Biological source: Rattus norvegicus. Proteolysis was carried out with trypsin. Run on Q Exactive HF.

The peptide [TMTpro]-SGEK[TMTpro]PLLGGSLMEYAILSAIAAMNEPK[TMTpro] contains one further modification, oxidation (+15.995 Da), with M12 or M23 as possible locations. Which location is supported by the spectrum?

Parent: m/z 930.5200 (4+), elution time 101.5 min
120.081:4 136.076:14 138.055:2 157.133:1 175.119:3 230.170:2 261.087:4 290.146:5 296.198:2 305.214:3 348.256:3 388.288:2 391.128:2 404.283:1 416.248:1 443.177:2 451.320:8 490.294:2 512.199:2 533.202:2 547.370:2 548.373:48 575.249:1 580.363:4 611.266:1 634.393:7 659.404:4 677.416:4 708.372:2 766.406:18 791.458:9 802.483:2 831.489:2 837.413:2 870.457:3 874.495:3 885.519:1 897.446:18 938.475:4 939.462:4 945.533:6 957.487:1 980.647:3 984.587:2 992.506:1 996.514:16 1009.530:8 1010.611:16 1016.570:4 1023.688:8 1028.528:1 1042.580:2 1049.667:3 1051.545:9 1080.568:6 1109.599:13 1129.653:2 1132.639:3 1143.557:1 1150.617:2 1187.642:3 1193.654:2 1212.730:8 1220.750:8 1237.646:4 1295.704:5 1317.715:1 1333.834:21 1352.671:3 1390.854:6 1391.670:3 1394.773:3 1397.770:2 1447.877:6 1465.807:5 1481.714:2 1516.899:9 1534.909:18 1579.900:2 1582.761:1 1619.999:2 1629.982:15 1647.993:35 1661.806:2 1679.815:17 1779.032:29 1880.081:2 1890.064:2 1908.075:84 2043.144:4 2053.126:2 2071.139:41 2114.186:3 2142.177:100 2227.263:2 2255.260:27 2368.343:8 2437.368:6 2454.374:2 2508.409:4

A fit to b13 at 1908.075, b14 at 2071.139 and b15 at 2142.177 is obtained with M23 and not with M12. M23 bears the modification, and the peptide is [TMTpro]-SGEK[TMTpro]PLLGGSLMEYAILSAIAAM[Oxidation]NEPK[TMTpro].

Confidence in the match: high
Ions assigned: {"imm Y": 136.076, "intact tag": 305.214, "internal M[Oxidation]NE": 391.128, "y1": 451.320, "y2": 548.373, "y3-H2O": 659.404, "y3": 677.416, "y4": 791.458, "y5-CH4SO": 874.495, "b13-H2O++": 945.533, "y6-NH3": 992.506, "y6": 1009.530, "b4": 1010.611, "y7-CH4SO": 1016.570, "y7": 1080.568, "y8-CH4SO": 1129.653, "y8": 1193.654, "b6": 1220.750, "b7": 1333.834, "b8": 1390.854, "b9": 1447.877, "b10-H2O": 1516.899, "b10": 1534.909, "a11": 1619.999, "b11-H2O": 1629.982, "b11": 1647.993, "b12": 1779.032, "a13": 1880.081, "b13-H2O": 1890.064, "b13": 1908.075, "a14": 2043.144, "b14-H2O": 2053.126, "b14": 2071.139, "a15": 2114.186, "b15": 2142.177, "a16": 2227.263, "b16": 2255.260, "b17": 2368.343, "b18-H2O": 2437.368, "b19-H2O": 2508.409}
Probably mixed in: [TMTpro]-GQFEMVIPTEDSVITEMTSTLR (3+, m/z 930.14): y1 175.119, b2 490.294, y6 708.372, b4 766.406, y7 837.413, b5 897.446, b6 996.514, y9 1051.545, b7 1109.599, y10 1150.617, y11 1237.646, y12 1352.671, y13 1481.714, y14 1582.761, y15 1679.815